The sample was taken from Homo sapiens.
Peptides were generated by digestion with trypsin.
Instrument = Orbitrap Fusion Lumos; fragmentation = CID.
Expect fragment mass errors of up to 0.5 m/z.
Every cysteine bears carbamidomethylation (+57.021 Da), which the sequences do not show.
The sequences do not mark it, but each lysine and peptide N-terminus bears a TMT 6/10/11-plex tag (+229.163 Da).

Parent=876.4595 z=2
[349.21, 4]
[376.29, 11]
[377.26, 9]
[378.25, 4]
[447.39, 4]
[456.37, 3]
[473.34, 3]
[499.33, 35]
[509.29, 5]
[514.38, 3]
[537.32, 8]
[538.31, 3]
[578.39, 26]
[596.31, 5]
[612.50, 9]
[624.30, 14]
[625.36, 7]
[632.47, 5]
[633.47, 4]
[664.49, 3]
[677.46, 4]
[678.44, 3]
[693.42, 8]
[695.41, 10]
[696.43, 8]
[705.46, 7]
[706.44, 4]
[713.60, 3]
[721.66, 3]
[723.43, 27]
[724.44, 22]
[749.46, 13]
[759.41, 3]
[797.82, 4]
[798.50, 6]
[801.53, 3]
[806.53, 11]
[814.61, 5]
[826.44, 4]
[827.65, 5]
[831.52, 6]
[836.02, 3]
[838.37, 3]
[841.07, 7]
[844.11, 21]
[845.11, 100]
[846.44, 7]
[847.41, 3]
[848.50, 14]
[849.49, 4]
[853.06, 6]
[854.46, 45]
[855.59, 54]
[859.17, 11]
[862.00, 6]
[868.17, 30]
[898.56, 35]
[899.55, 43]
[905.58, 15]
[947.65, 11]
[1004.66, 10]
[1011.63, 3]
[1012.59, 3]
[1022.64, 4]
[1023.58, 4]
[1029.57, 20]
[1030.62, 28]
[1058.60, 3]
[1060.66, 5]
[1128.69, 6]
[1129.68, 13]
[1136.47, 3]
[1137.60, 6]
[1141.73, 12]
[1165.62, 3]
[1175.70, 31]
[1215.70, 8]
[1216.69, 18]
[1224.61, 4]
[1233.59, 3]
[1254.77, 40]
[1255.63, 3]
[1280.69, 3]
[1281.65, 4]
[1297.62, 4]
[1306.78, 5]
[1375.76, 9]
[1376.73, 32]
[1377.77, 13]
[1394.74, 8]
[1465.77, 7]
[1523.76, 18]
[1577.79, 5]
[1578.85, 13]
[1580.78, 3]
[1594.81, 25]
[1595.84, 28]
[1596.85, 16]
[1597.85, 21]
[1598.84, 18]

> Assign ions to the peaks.
y8+ = 801.53; y9+ +P = 898.56; y10+ +M = 1029.57; y11+ +V = 1128.69; y12+ +S = 1215.70; y13+ +C = 1375.76; b1+ +F = 377.26; b2+ +C = 537.32; b3+ +S = 624.30; b4+ +V = 723.43; b5+ +M = 854.46; b7+ +PA = 1022.64; b8+ +N = 1136.47; b10+ +SG = 1280.69; b13+ +LAL = 1577.79; y10-H2O+ = 1011.63; b4-H2O+ = 705.46; b11-NH3+ = 1376.73; a1+ = 349.21; a2+ = 509.29; a3+ = 596.31; a4+ = 695.41; a5+ = 826.44; b2+ iso1 = 538.31; b3+ iso1 = 625.36; b4-H2O+ iso1 = 706.44; b11-NH3+ iso1 = 1377.77

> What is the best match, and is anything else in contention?
FCSVMPANSGLALR (very high, 99%)

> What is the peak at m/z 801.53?
m/z 801.53 corresponds to y8+, i.e. the last 8 residues (ANSGLALR), charge 1+.

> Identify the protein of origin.
Zinc finger C3H1 domain-containing protein (ZFC3H1, O60293), residues 1863 to 1876.